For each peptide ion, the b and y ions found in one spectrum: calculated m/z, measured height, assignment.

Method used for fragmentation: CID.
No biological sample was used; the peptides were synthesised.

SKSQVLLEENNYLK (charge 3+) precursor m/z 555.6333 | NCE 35
216.134 12 b2
260.197 10 y2
265.650 2 b5^2
322.192 26 b6^2
326.177 2 y5^2
378.734 47 b7^2
390.698 8 y6^2
423.260 8 y3
431.225 5 b4
443.256 39 b8^2
455.219 26 y7^2
507.777 30 b9^2
511.761 35 y8^2
530.293 42 b5
537.303 23 y4
564.798 4 b10^2
568.303 11 y9^2
617.838 7 y10^2
621.820 7 b11^2
643.377 52 b6
651.346 35 y5
703.352 27 b12^2
725.383 6 y12^2
756.461 30 b7
759.894 100 b13^2
780.389 49 y6
885.504 10 b8
909.431 56 y7
1014.547 1 b9
1022.515 22 y8

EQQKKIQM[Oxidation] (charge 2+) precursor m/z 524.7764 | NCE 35
166.053 52 y1
258.108 13 b2
378.224 4 b6^2
407.196 13 y3
442.253 83 b7^2
460.255 13 y7^2
514.262 13 b4
642.357 22 b5
663.386 13 y5
755.441 13 b6
791.444 100 y6
883.500 74 b7

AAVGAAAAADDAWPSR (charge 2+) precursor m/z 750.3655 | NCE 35
262.151 1 y2
359.204 67 y3
370.208 2 b5
441.246 3 b6
459.209 2 y8^2
494.728 1 y9^2
512.283 5 b7
545.283 27 y4
565.765 3 y11^2
583.320 9 b8
601.283 3 y12^2
616.320 3 y5
629.794 1 y13^2
654.357 12 b9
679.328 3 y14^2
714.847 6 y15^2
731.347 9 y6
769.384 4 b10
846.374 11 y7
884.411 5 b11
917.411 15 y8
955.448 28 b12
988.448 11 y9
1059.485 10 y10
1130.522 4 y11
1141.527 100 b13
1201.560 1 y12
1238.580 3 b14
1258.581 2 y13
1325.612 4 b15

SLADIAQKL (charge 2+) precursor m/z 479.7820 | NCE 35
201.123 38 b2
260.197 24 y2
272.160 11 b3
379.724 8 y7^2
387.187 13 b4
388.255 12 y3
414.235 31 b8^2
436.266 3 y8^2
459.293 33 y4
500.271 24 b5
571.309 11 b6
572.377 15 y5
687.404 29 y6
699.367 31 b7
758.441 100 y7
827.462 33 b8

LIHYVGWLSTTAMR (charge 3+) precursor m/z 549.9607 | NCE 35
175.119 2 y1
227.175 2 b2
290.150 4 y5^2
306.159 10 y2
333.666 13 y6^2
364.234 3 b3
377.197 25 y3
390.208 5 y7^2
435.237 23 b7^2
478.244 100 y4
483.247 4 y8^2
491.779 90 b8^2
511.758 4 y9^2
527.298 6 b4
535.295 37 b9^2
561.292 2 y10^2
579.292 33 y5
585.819 13 b10^2
626.366 4 b5
636.343 15 b11^2
666.324 84 y6
671.861 11 b12^2
683.388 5 b6
711.353 4 y12^2
737.382 5 b13^2
767.895 1 y13^2
779.408 8 y7
869.467 28 b7
982.551 18 b8
1069.583 3 b9

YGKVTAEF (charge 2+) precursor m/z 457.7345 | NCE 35
166.086 52 y1
221.092 4 b2
275.155 1 b5^2
295.129 5 y2
310.674 2 b6^2
347.692 1 y6^2
349.187 5 b3
366.166 10 y3
375.195 27 b7^2
448.255 95 b4
467.214 2 y4
549.303 12 b5
566.282 4 y5
620.340 20 b6
694.377 7 y6
749.383 100 b7
751.398 9 y7

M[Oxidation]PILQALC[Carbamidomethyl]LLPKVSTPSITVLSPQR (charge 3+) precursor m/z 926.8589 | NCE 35
358.180 10 b3
400.230 12 y3
471.264 9 b4
487.262 32 y4
549.319 15 y10^2
599.322 7 b5
600.346 30 y5
670.359 7 b6
697.899 4 b12^2
699.415 15 y6
747.433 17 b13^2
756.941 5 y14^2
783.443 18 b7
790.949 25 b14^2
800.462 26 y7
805.467 100 y15^2
841.473 3 b15^2
862.009 17 y16^2
889.999 9 b16^2
913.547 9 y8
918.551 9 y17^2
933.515 1 b17^2
943.474 7 b8
990.057 4 b18^2
998.567 30 y18^2
1000.579 12 y9
1040.581 7 b19^2
1055.109 26 y19^2
1056.558 30 b9
1090.115 3 b20^2
1090.627 43 y20^2
1097.631 71 y10
1146.657 49 b21^2
1154.656 61 y21^2
1169.642 37 b10
1190.173 3 b22^2
1198.679 17 y11
1211.198 18 y22^2
1238.699 2 b23^2
1266.695 2 b11
1285.711 26 y12
1316.267 3 y24^2
1384.779 9 y13
1493.858 2 b13
1580.890 5 b14
1609.927 8 y15
1681.938 4 b15

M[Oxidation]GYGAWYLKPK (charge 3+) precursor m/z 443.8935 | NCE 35
205.064 11 b2
243.176 11 y4^2
244.166 11 y2
324.708 39 y5^2
368.127 17 b3
372.261 17 y3
417.747 39 y6^2
425.149 11 b4
453.266 6 y7^2
481.777 100 y8^2
485.345 50 y4
496.186 17 b5
563.308 50 y9^2
591.819 72 y10^2
648.408 28 y5
682.265 22 b6

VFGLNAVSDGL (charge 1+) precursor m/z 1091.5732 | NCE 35
391.182 3 y4
417.250 3 b4
490.251 5 y5
531.293 10 b5
561.288 4 y6
602.330 31 b6
675.331 12 y7
701.398 100 b7
788.430 19 b8
845.436 36 y9
903.457 91 b9
960.479 98 b10
992.505 4 y10

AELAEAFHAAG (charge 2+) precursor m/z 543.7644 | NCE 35
201.087 12 b2
218.114 1 y3
314.171 12 b3
355.172 11 y4
385.208 10 b4
435.211 2 b8^2
443.725 19 y9^2
470.730 18 b9^2
502.241 15 y5
506.248 100 b10^2
508.246 1 y10^2
514.251 10 b5
573.278 18 y6
585.288 9 b6
702.321 26 y7
732.356 10 b7
773.358 27 y8
869.415 6 b8
886.442 27 y9
940.452 7 b9

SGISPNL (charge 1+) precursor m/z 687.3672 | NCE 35
246.145 5 y2
343.198 100 y3
345.177 2 b4
430.230 34 y4
442.230 3 b5
543.314 2 y5
556.273 12 b6

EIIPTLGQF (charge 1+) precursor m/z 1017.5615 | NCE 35
464.250 2 y4
554.318 3 b5
662.351 100 y6
667.403 12 b6
724.424 4 b7
775.435 17 y7
852.483 21 b8